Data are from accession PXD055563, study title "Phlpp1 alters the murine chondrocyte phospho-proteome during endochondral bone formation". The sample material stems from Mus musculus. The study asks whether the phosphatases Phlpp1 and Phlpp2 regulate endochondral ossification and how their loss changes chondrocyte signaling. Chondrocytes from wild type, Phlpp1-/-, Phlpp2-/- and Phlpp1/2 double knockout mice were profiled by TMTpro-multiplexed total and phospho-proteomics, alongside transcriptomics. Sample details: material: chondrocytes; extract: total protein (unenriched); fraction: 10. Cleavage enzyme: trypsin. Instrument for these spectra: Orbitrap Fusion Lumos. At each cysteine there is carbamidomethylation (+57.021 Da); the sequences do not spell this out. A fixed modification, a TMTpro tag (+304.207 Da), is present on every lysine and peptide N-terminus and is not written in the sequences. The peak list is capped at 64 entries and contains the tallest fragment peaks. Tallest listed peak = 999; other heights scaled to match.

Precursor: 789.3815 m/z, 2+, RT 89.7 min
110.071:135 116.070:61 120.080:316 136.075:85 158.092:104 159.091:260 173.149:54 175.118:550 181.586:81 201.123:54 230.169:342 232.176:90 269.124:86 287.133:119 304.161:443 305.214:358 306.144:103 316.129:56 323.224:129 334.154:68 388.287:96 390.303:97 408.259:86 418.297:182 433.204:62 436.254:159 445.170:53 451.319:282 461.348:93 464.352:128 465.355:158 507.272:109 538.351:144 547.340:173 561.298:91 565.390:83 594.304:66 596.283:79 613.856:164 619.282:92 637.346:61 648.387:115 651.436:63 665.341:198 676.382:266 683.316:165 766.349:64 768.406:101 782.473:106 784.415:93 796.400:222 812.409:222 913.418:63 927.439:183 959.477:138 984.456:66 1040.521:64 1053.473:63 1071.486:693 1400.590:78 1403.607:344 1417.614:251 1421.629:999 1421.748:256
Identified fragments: 120.080: imm(F), 158.092: y1-NH3, 159.091: imm(W), 175.118: y1, 287.133: y2-NH3, 304.161: y2, 305.214: whole tag, 306.144: int(SAF), 433.204: y3, 445.170: int(WEE), 507.272: b2, 594.304: b3, 619.282: y4, 637.346: a4, 665.341: b4, 766.349: y5, 784.415: a5, 812.409: b5, 913.418: y6, 959.477: b6, 984.456: y7, 1053.473: y8-H2O, 1071.486: y8
Sequence: SDSAFFWEER [99%]
Mass error: +0.1 ppm; Bond coverage: 8 of 9; Measured neutral mass: 1576.748 Da